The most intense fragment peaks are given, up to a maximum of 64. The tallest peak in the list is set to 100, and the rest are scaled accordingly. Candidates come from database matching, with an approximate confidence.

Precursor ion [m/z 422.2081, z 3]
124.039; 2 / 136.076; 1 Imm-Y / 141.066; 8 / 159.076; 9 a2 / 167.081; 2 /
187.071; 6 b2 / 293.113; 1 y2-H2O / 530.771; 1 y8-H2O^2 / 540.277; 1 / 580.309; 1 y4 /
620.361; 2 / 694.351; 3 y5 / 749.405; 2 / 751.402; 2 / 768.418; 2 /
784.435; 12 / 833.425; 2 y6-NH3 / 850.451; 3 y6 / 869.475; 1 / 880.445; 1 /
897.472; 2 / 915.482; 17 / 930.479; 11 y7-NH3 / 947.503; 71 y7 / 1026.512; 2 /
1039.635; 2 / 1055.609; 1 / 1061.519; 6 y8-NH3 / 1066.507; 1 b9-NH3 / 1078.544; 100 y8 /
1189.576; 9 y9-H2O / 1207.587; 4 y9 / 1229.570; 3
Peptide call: GEMPRNLREY
Probability correct: 0.99
Modifications: none; Formula: C53H85N17O17S; Precursor error: -0.4 ppm; Share of listed intensity explained: 80%; Cleavages seen: 6 of 9; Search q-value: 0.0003; From protein: Squalene monooxygenase (SQLE, Q14534); Position in protein: 350-359; Taxon: Homo sapiens

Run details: Source species: Homo sapiens. Conditions of this sample: strain: C8166; material: T cell line cells; treatment: uninfected; extract: HLA class I-bound peptides (W6/32 immunoprecipitation). Digestion enzyme: none used. The measurements were made on Orbitrap Fusion Lumos.